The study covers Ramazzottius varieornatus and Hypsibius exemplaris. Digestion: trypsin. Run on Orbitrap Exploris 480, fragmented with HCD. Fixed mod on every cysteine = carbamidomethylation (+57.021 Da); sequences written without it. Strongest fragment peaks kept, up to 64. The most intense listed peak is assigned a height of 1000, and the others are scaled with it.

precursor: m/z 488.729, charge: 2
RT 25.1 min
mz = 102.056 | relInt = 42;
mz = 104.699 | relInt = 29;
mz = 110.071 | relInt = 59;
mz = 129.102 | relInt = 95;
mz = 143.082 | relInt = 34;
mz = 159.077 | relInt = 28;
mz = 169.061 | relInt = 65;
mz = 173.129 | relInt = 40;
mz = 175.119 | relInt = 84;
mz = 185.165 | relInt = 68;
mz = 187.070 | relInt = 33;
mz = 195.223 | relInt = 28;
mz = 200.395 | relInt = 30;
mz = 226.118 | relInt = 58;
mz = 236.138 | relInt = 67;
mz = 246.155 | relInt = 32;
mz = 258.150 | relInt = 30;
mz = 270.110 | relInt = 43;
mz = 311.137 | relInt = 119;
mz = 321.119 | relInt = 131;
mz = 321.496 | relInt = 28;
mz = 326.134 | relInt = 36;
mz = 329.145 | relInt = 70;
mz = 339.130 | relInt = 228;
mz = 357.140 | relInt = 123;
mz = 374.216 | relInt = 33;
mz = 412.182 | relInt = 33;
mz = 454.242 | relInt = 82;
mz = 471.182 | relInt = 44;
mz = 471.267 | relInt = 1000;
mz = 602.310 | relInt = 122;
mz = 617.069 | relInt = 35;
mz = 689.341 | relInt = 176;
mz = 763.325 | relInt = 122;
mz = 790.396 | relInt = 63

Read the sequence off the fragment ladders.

For precursor m/z 488.729 and charge 2+: neutral mass 975.443 Da.

y ladder, read from the C-terminal end, beginning with water plus a proton (19.018):
y1 175.119: +156.101 = R
y2 246.155: +71.036 = A
y3 374.216: +128.061 = Q
y4 471.267: +97.051 = P
y5 602.310: +131.043 = M
y6 689.341: +87.031 = S
y7 790.396: +101.055 = T
Last y ion to MH+: 186.05 = a mass that would fit A + D, or E + G

That gives {186.05}TSMPQAR; these steps do not settle the rest.

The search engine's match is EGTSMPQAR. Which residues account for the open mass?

186.05 = EG (calculated 186.064)
Whole peptide: calculated 975.444 Da, measured 975.443.

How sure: very high
Ions assigned: a1 at 102.056; a2 at 159.077; b2-H2O at 169.061; y1 at 175.119; b2 at 187.070; internal-PQ at 226.118; y4++ at 236.138; y2 at 246.155; b3-H2O at 270.110; b4-H2O at 357.140; y3 at 374.216; y4-NH3 at 454.242; y4 at 471.267; y5 at 602.310; y6 at 689.341; y7 at 790.396